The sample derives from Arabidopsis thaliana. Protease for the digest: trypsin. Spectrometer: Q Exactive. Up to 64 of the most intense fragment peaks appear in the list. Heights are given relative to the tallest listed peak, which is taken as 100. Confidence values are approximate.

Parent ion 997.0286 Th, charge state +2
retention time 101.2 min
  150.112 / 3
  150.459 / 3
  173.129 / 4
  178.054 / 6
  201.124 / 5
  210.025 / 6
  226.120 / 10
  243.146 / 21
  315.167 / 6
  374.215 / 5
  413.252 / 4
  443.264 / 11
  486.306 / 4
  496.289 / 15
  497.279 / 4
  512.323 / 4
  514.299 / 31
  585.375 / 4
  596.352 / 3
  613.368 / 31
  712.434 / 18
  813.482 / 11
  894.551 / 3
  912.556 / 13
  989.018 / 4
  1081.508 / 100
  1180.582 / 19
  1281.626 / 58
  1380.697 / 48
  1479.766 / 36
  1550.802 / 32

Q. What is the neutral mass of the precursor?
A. Take the m/z, subtract 1.00728, multiply what remains by 2, and you get 1992.043 Da.

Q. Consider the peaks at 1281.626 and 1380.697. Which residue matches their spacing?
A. A gap of 99.071 fits valine (V), residue mass 99.068.

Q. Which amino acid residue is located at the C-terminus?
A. Arginine, i.e. R.

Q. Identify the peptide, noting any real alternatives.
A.
1. SINKAVVTVPAYFNDAQR, firm

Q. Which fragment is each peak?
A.
- a2, 173.129
- b2, 201.124
- internal NK, 243.146
- b3, 315.167
- y3, 374.215
- internal NKAV, 413.252
- b4, 443.264
- a5, 486.306
- b5-H2O, 496.289
- b5-NH3, 497.279
- b5, 514.299
- a6, 585.375
- b6, 613.368
- b7, 712.434
- b8, 813.482
- b9-H2O, 894.551
- b9, 912.556
- y9, 1081.508
- y10, 1180.582
- y11, 1281.626
- y12, 1380.697
- y13, 1479.766
- y14, 1550.802

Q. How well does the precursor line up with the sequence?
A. Calculated m/z 997.0287 implies an error of -0.1 ppm.

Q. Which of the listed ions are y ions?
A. y3, y9, y10, y11, y12, y13 and y14.